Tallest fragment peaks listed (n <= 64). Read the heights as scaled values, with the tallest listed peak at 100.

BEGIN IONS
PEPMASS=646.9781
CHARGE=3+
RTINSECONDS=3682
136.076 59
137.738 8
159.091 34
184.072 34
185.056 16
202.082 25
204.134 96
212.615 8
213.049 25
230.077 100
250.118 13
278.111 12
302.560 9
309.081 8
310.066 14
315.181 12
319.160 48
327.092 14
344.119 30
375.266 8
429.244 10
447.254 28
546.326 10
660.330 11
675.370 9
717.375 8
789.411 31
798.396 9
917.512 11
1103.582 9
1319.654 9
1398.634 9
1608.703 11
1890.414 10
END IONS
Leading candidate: NDNYLSEWKNEVKDGK
Probability correct: 99%
Formula: C84H127N23O30 | Precursor error: +0.3 ppm | Matched intensity: 81% | Bond coverage: 11 of 15 | Stretches of unproven order: N1-D2, Y4-L5, S6-E7, G15-K16
Assignments: y2 = 204.13, y3 = 319.16, y4 = 447.25, y5 = 546.33, y6 = 675.37, y7 = 789.41, y8 = 917.51, y9 = 1103.58, y11 = 1319.65, y11++ = 660.33, y13++ = 798.40, b2 = 230.08, b3 = 344.12, y4-H2O = 429.24, b2-NH3 = 213.05, b3-NH3 = 327.09, a2 = 202.08, int. NY-CO = 250.12, int. NY = 278.11, int. WK = 315.18, imm. Y = 136.08, imm. W = 159.09

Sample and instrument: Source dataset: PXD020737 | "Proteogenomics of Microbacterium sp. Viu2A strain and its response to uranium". The sample analysed here came from Microbacterium sp. Sample conditions: strain: Viu2A. Proteolysis was carried out with trypsin. Mass spectrometer: Q Exactive HF.